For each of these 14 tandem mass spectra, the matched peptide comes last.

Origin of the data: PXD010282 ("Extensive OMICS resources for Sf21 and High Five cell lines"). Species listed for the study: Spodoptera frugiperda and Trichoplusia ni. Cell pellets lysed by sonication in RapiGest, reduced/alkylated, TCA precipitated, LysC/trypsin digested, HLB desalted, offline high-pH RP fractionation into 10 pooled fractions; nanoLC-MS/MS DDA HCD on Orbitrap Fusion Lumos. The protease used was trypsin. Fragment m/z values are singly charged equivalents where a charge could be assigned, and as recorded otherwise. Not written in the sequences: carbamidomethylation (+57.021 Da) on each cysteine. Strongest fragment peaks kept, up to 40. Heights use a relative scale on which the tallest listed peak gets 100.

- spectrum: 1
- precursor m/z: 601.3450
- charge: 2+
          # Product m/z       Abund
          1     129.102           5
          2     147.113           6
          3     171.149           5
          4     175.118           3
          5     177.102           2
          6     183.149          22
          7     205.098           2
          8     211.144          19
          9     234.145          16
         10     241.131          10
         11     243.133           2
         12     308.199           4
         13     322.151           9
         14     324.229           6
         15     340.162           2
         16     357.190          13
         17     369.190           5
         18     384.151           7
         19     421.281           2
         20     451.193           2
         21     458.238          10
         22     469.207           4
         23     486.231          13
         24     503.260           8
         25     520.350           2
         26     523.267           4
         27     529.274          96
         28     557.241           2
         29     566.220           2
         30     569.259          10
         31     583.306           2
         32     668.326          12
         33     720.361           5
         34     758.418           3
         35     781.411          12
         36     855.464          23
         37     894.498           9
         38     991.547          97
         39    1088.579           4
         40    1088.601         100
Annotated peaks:
* 147.113 = y1
* 234.145 = y2
* 569.259 = y5
* 668.326 = y6
* 781.411 = y7
* 894.498 = y8
* 991.547 = y9
* 1088.601 = y10
* 211.144 = b2
* 308.199 = b3
* 421.281 = b4
* 129.102 = y1-18
* 183.149 = a2
* 324.229 = internal-PLL
* 520.350 = internal-PPLLV
Interpretation: IPPLLVGYDSK
ID confidence: confident
Monoisotopic mass: 1200.6754 Da; Precursor mass error: +0.0 ppm; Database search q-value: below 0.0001; Protein: Gelsolin-related protein of 125 kDa-like (LOC113494955, A0A7E5VLU9)

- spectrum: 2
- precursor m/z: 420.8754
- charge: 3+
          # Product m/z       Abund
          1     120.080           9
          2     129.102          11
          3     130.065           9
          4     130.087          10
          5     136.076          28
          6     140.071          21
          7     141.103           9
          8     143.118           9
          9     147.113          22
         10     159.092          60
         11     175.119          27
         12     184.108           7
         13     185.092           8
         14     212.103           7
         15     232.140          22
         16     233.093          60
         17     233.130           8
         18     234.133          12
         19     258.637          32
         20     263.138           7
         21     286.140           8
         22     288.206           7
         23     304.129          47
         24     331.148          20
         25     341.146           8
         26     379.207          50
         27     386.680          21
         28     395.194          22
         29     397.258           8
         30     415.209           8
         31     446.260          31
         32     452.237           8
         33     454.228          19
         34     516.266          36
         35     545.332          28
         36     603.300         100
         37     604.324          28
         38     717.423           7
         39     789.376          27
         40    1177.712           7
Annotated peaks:
* 175.119 = y1
* 232.140 = y2
* 379.207 = y3
* 516.266 = y4
* 258.637 = y4^2
* 603.300 = y5
* 789.376 = y6
* 395.194 = y6^2
* 386.680 = y6-17^2
* 212.103 = b2-18
* 341.146 = b3-18
* 454.228 = b4-18
* 120.080 = Imm-F
* 159.092 = Imm-W
Interpretation: QTELWSHFGR
ID confidence: confident
Monoisotopic mass: 1259.6047 Da; Precursor mass error: -0.3 ppm; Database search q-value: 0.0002

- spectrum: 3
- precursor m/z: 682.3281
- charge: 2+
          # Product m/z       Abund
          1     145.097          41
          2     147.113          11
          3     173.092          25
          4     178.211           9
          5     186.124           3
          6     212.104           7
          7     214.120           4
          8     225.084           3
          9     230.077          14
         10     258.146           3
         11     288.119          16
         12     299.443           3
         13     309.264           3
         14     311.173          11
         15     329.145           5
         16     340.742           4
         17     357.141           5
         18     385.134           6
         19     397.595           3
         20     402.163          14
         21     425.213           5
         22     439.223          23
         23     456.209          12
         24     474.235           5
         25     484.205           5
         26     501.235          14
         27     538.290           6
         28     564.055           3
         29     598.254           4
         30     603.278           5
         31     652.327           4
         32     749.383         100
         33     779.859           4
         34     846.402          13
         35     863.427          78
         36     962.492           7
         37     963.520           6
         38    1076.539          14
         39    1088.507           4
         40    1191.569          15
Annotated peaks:
* 147.113 = y1
* 439.223 = y3
* 538.290 = y4
* 652.327 = y5
* 749.383 = y6
* 863.427 = y7
* 962.492 = y8
* 1076.539 = y9
* 1191.569 = y10
* 173.092 = b2
* 288.119 = b3
* 402.163 = b4
* 501.235 = b5
* 1088.507 = b10
* 258.146 = y2-18
* 846.402 = y7-17
* 385.134 = b4-17
* 484.205 = b5-17
* 598.254 = b6-17
* 145.097 = a2
* 186.124 = internal-NV-28
* 212.104 = internal-NP
* 214.120 = internal-NV
* 230.077 = internal-DN
* 311.173 = internal-VNP
* 329.145 = internal-DNV
* 425.213 = internal-NVNP
* 474.235 = internal-PNVY
* 603.278 = internal-PNVYE
Interpretation: TADNVNPNVYEK
ID confidence: confident
Monoisotopic mass: 1362.6416 Da; Precursor mass error: +0.1 ppm; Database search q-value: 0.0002; Protein: MIP18 family protein galla-2 (LOC113491638, A0A7E5V8A3)

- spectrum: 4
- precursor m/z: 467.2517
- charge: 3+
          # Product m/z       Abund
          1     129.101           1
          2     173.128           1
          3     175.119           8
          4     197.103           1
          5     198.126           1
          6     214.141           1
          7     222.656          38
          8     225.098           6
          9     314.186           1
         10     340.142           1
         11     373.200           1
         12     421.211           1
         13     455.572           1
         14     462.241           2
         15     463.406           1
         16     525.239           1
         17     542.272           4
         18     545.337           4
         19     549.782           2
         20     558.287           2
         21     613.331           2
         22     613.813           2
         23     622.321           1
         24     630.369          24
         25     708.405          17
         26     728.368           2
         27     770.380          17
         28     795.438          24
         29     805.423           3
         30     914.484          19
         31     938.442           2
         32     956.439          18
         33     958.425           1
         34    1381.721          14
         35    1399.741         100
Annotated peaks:
* 175.119 = y1
* 222.656 = y3^2
* 630.369 = y5
* 373.200 = y6^2
* 558.287 = y9^2
* 542.272 = b4
* 770.380 = b6
* 421.211 = b7^2
* 956.439 = b8
* 214.141 = y3-17^2
* 728.368 = y6-17
* 549.782 = y9-17^2
* 525.239 = b4-17
* 938.442 = b8-18
* 1399.741 = prec
Interpretation: QRQEIDADLRR
ID confidence: confident
Monoisotopic mass: 1398.7328 Da; Precursor mass error: +0.4 ppm; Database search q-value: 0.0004; Protein: Structural maintenance of chromosomes protein (LOC113502179, A0A7E5WFC3)

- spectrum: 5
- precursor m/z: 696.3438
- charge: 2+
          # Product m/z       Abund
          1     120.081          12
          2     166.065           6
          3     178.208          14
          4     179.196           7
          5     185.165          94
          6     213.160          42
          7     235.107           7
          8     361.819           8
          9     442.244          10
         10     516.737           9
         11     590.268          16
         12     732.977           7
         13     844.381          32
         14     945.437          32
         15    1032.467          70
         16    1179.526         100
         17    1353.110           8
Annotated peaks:
* 442.244 = y4
* 844.381 = y8
* 945.437 = y9
* 1032.467 = y10
* 516.737 = y10^2
* 1179.526 = y11
* 590.268 = y11^2
* 213.160 = b2
* 185.165 = a2
* 235.107 = internal-FS
* 120.081 = Imm-F
Interpretation: VIFSTGTDEHGTK
ID confidence: probable
Monoisotopic mass: 1390.6729 Da; Precursor mass error: +0.1 ppm; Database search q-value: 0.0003

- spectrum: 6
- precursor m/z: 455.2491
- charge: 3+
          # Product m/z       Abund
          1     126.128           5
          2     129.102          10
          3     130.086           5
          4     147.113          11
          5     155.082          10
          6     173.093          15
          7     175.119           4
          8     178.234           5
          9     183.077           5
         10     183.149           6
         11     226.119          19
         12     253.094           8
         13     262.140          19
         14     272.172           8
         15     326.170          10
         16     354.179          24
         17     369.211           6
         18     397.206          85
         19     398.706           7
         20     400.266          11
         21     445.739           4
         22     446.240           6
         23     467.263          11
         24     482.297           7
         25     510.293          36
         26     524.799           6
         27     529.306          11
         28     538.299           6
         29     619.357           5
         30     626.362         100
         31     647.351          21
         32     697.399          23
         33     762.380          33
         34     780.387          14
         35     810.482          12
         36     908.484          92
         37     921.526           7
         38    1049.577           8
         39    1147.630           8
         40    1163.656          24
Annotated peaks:
* 175.119 = y1
* 272.172 = y2
* 400.266 = y3
* 529.306 = y4
* 626.362 = y5
* 697.399 = y6
* 810.482 = y7
* 1163.656 = y10
* 921.526 = y8-17
* 1049.577 = y9-17
* 524.799 = y9-18^2
* 183.077 = b2-18
* 173.093 = a2
* 354.179 = internal-PQQ
* 467.263 = internal-PQQL
* 538.299 = internal-PQQLA
Interpretation: EAPQQLAPEKPR
ID confidence: confident
Monoisotopic mass: 1362.7256 Da; Precursor mass error: -0.1 ppm; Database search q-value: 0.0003

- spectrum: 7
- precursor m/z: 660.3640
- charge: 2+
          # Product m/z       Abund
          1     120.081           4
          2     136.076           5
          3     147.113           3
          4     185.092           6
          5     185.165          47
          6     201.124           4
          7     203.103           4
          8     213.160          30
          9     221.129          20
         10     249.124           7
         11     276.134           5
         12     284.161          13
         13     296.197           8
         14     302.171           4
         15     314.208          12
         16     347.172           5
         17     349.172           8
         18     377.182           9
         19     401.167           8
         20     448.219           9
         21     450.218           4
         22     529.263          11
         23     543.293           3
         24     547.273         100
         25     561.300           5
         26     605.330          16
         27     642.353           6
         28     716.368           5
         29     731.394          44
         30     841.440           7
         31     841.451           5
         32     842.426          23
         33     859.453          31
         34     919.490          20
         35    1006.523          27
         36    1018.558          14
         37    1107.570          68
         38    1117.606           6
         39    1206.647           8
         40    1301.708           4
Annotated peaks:
* 147.113 = y1
* 349.172 = y3
* 450.218 = y4
* 547.273 = y5
* 731.394 = y7
* 859.453 = y8
* 1006.523 = y9
* 1107.570 = y10
* 1206.647 = y11
* 213.160 = b2
* 314.208 = b3
* 529.263 = y5-18
* 841.440 = y8-18
* 842.426 = y8-17
* 296.197 = b3-18
* 185.165 = a2
* 201.124 = internal-VT
* 221.129 = internal-TF-28
* 249.124 = internal-TF
* 276.134 = internal-FQ
* 347.172 = internal-FQA
* 377.182 = internal-TFQ
* 401.167 = internal-PTSD
* 448.219 = internal-TFQA
* 120.081 = Imm-F
Interpretation: IVTFQALPTSDK
ID confidence: confident
Monoisotopic mass: 1318.7133 Da; Precursor mass error: +0.1 ppm; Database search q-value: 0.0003; Protein: Phosphatidylinositol 4-phosphate 3-kinase C2 domain-containing subunit alpha isoform X1 (LOC113507614, A0A7E5X1F8)

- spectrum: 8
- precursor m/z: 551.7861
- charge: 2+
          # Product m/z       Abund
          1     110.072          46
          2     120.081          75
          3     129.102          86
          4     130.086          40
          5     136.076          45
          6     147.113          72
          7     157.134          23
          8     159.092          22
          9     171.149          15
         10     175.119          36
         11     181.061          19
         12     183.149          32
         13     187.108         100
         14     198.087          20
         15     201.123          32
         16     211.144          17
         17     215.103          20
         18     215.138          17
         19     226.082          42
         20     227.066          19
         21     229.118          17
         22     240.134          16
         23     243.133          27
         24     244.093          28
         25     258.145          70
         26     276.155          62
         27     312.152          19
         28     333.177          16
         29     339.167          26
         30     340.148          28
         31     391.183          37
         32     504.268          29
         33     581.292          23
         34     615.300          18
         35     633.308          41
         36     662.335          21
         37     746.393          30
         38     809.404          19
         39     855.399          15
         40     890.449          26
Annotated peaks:
* 147.113 = y1
* 276.155 = y2
* 391.183 = y3
* 504.268 = y4
* 633.308 = y5
* 746.393 = y6
* 244.093 = b2
* 129.102 = y1-18
* 130.086 = y1-17
* 258.145 = y2-18
* 615.300 = y5-18
* 226.082 = b2-18
* 227.066 = b2-17
* 339.167 = b3-18
* 340.148 = b3-17
* 581.292 = b5-18
* 809.404 = b7-18
* 201.123 = internal-DI-28
* 215.138 = internal-IE-28
* 229.118 = internal-DI
* 243.133 = internal-IE
Interpretation: QDIIEIDEK
ID confidence: confident
Monoisotopic mass: 1101.5554 Da; Precursor mass error: +2.1 ppm; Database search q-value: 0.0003

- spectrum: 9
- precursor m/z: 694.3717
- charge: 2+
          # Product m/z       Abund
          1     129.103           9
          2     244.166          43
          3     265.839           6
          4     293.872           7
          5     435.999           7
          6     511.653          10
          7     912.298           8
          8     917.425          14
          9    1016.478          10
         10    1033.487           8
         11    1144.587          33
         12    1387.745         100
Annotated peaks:
* 244.166 = y2
* 917.425 = b8
* 1016.478 = b9
* 1144.587 = b10
* 129.103 = y1-18
* 1387.745 = prec
Interpretation: RQAAMTEEVKPK
ID confidence: probable
Monoisotopic mass: 1386.7289 Da; Precursor mass error: -0.1 ppm; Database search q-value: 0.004; Protein: DnaJ homolog subfamily C member 9 (LOC113500670, A0A7E5W9L2)

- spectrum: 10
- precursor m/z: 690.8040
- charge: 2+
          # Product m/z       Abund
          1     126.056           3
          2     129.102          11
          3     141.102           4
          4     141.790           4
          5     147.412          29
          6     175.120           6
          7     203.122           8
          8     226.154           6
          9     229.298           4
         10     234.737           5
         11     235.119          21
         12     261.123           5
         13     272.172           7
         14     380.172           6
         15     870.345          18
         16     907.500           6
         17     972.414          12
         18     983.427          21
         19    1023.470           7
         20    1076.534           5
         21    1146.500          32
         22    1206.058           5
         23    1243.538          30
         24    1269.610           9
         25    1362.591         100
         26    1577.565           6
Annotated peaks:
* 175.120 = y1
* 870.345 = y7
* 983.427 = y8
* 1146.500 = y9
* 1243.538 = y10
* 235.119 = b2
* 380.172 = b3-18
Interpretation: HPYLFSCGEDR
ID confidence: confident
Monoisotopic mass: 1379.5928 Da; Precursor mass error: +0.4 ppm; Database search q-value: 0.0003

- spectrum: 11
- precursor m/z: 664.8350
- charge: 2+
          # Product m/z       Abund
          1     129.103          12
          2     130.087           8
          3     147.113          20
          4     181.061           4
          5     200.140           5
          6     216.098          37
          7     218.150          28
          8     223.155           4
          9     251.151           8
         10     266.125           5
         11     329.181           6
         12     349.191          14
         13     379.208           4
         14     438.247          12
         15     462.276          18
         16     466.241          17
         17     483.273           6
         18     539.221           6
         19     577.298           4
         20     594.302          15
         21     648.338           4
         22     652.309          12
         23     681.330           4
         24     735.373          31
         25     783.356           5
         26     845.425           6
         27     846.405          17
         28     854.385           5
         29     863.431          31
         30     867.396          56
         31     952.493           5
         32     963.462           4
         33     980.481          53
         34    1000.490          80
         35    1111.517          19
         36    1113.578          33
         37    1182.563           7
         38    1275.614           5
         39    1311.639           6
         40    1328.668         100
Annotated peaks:
* 147.113 = y1
* 218.150 = y2
* 349.191 = y3
* 462.276 = y4
* 577.298 = y5
* 648.338 = y6
* 735.373 = y7
* 863.431 = y8
* 1000.490 = y9
* 1113.578 = y10
* 216.098 = b2
* 329.181 = b3
* 466.241 = b4
* 594.302 = b5
* 681.330 = b6
* 867.396 = b8
* 980.481 = b9
* 1111.517 = b10
* 1182.563 = b11
* 129.103 = y1-18
* 130.087 = y1-17
* 200.140 = y2-18
* 845.425 = y8-18
* 846.405 = y8-17
* 963.462 = b9-17
* 438.247 = a4
* 1328.668 = prec
* 223.155 = internal-LH-28
* 251.151 = internal-LH
* 266.125 = internal-HQ
* 379.208 = internal-QLH
Interpretation: SQLHQSADLMAK
ID confidence: confident
Monoisotopic mass: 1327.6554 Da; Precursor mass error: +0.0 ppm; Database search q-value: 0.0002; Protein: L-lactate dehydrogenase (LOC113506948, A0A5H1ZR53)

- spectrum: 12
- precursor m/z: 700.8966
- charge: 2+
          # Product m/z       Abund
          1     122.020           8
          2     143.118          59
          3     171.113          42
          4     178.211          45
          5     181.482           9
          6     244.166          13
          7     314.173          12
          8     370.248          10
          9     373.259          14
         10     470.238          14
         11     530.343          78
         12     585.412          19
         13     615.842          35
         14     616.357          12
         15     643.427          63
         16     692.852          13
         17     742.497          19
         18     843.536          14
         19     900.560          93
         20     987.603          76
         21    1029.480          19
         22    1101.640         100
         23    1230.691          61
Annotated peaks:
* 530.343 = y5
* 643.427 = y6
* 742.497 = y7
* 843.536 = y8
* 900.560 = y9
* 987.603 = y10
* 1101.640 = y11
* 1230.691 = y12
* 615.842 = y12^2
* 171.113 = b2
* 143.118 = a2
Interpretation: AVENSGTVIGLRGK
ID confidence: confident
Monoisotopic mass: 1399.7783 Da; Precursor mass error: +0.2 ppm; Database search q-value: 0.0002

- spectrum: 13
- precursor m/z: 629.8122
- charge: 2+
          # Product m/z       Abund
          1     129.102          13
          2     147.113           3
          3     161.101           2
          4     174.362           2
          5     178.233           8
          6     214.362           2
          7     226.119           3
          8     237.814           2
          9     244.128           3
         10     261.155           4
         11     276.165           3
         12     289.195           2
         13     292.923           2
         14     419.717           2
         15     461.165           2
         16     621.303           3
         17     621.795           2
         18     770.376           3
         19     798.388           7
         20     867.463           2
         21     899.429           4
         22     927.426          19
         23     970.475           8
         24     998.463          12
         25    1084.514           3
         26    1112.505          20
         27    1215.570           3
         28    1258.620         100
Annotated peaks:
* 147.113 = y1
* 261.155 = y2
* 798.388 = b7
* 927.426 = b8
* 998.463 = b9
* 1112.505 = b10
* 129.102 = y1-18
* 244.128 = y2-17
* 899.429 = a8
* 970.475 = a9
* 1084.514 = a10
* 621.303 = prec-17^2
* 1258.620 = prec
Interpretation: WREPASAEANK
ID confidence: probable
Monoisotopic mass: 1257.6102 Da; Precursor mass error: -0.3 ppm; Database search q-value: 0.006

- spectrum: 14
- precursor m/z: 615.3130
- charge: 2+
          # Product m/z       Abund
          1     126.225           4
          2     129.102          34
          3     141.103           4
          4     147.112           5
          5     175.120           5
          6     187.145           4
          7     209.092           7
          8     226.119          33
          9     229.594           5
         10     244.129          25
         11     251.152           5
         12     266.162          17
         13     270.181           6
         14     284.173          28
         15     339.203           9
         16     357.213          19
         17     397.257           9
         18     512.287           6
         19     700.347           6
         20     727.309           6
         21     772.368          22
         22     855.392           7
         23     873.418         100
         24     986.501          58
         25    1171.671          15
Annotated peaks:
* 147.112 = y1
* 284.173 = y2
* 397.257 = y3
* 512.287 = y4
* 772.368 = y6
* 873.418 = y7
* 986.501 = y8
* 244.129 = b2
* 357.213 = b3
* 129.102 = y1-18
* 266.162 = y2-18
* 226.119 = b2-18
* 339.203 = b3-18
* 251.152 = internal-IH
Interpretation: DKITMEDIHK
ID confidence: confident
Monoisotopic mass: 1228.6122 Da; Precursor mass error: -0.6 ppm; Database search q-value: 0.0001